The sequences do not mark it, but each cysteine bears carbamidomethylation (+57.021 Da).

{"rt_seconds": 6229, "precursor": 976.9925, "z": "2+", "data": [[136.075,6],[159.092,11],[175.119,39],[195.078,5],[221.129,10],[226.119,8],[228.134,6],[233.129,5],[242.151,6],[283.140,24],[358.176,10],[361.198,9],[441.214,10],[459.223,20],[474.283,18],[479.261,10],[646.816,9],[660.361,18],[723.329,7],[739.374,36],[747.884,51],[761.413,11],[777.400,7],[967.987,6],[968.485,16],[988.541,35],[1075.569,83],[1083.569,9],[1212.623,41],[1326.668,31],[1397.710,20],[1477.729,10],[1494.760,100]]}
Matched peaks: 1494.760 y12; 1075.569 y8; 747.884 y12^2+; 1212.623 y9; 175.119 y1; 739.374 y12-NH3^2+; 988.541 y7; 1326.668 y10; 283.140 int PAN; 459.223 b4; 1397.710 y11; 660.361 y4; 474.283 y3; 968.485 precursor-NH3^2+; 159.092 immonium W; 441.214 b4-H2O; 1477.729 y12-NH3; 358.176 b3; 361.198 y2; 967.987 precursor-H2O^2+; 228.134 int NL
Putative peptide: (-17.03)-QVFTPANHSTNLWLWR (almost certain)
Elemental formula: C92H129N25O23
Calculated mass: 1951.9693 Da
Error: +0.6 ppm
Share of listed intensity explained: 87%
Bonds covered: 11 of 15
Species: Cajanus cajan
Stretches of unproven order: Q1-F3, T10-L12

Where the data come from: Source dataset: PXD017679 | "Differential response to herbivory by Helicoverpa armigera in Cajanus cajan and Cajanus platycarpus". Taxonomy: Cajanus cajan. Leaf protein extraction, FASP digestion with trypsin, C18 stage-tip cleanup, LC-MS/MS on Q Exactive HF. Conditions of this sample: material: leaf. Enzymatic digestion was performed using trypsin. These spectra were measured on Q Exactive HF.